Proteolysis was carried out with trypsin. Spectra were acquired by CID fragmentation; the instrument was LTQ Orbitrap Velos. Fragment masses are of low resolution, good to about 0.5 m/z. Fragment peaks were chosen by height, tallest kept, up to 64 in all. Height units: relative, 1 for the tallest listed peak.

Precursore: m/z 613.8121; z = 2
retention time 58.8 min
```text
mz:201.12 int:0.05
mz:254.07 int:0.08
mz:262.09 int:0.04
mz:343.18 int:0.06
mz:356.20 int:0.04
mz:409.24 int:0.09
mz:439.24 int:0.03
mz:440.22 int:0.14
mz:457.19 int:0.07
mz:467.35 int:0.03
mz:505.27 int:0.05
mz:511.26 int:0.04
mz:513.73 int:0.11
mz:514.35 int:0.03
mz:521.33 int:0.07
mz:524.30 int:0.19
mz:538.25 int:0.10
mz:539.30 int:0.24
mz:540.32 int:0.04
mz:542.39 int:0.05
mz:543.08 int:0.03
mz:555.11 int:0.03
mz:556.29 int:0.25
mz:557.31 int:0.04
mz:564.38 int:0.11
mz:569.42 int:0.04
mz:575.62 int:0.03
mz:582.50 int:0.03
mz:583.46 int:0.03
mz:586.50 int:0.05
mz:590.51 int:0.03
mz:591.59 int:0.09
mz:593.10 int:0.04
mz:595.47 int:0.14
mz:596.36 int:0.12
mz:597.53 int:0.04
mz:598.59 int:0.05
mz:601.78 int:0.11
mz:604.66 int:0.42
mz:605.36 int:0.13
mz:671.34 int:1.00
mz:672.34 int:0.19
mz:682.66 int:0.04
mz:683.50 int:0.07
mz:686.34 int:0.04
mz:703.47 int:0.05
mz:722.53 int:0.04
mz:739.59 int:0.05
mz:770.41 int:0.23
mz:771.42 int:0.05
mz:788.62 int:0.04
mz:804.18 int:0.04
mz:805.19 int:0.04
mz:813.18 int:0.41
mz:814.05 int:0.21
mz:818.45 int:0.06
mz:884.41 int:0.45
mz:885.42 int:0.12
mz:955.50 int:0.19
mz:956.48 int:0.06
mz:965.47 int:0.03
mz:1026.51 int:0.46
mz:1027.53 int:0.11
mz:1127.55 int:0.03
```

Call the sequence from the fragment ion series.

Precursor: m/z 613.8121; charge: 2+; neutral mass: 1225.610 Da.

The y ladder begins at 19.018 (water plus a proton) and is read from the C-terminus:
y2 262.09: +243.07 = a gap consistent with D + K/Q, or E + N, or G + W, or R + S
y3 409.24: +147.15 = F
y4 524.30: +115.06 = D
y5 671.34: +147.04 = F
y6 770.41: +99.07 = V
y7 884.41: +114.00 = N
y8 955.50: +71.09 = A
y9 1026.51: +71.01 = A
y10 1127.55: +101.04 = T
The last y ion falls 99.07 short of MH+, which corresponds to V

For the b series, read from the N-terminus and start from a proton (1.007):
b2 201.12: +200.11 = a gap consistent with A + E, or C + P, or L/I + S, or T + V
b4 343.18: +142.06 = tentatively A + A
b5 457.19: +114.01 = N
b6 556.29: +99.10 = V
b7 703.47: +147.18 = F
b8 818.45: +114.98 = D
b9 965.47: +147.02 = F
The whole peptide (MH+ - H2O) lies 243.14 above the last b ion, matching a gap consistent with D + K/Q, or E + N, or G + W, or R + S

Reading, N- to C-terminus: VTAANVFDF[243.07 Da] (unresolved stretches are given as masses).

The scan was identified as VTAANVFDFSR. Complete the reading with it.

SR weighs 243.133, for the gap of 243.07.
Peptide mass: 1225.609 Da (calculated).

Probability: 0.99
What each peak is:
- 201.12: b2
- 262.09: y2
- 343.18: b4
- 409.24: y3
- 439.24: b5-H2O
- 440.22: b5-NH3
- 457.19: b5
- 513.73: y9++
- 524.30: y4
- 538.25: b6-H2O
- 539.30: b6-NH3
- 540.32: b6-NH3 M+1
- 556.29: b6
- 557.31: b6 M+1
- 564.38: y10++
- 604.66: p-H2O++
- 671.34: y5
- 672.34: y5 M+1
- 686.34: b7-NH3
- 703.47: b7
- 770.41: y6
- 771.42: y6 M+1
- 818.45: b8
- 884.41: y7
- 885.42: y7 M+1
- 955.50: y8
- 956.48: y8 M+1
- 965.47: b9
- 1026.51: y9
- 1027.53: y9 M+1
- 1127.55: y10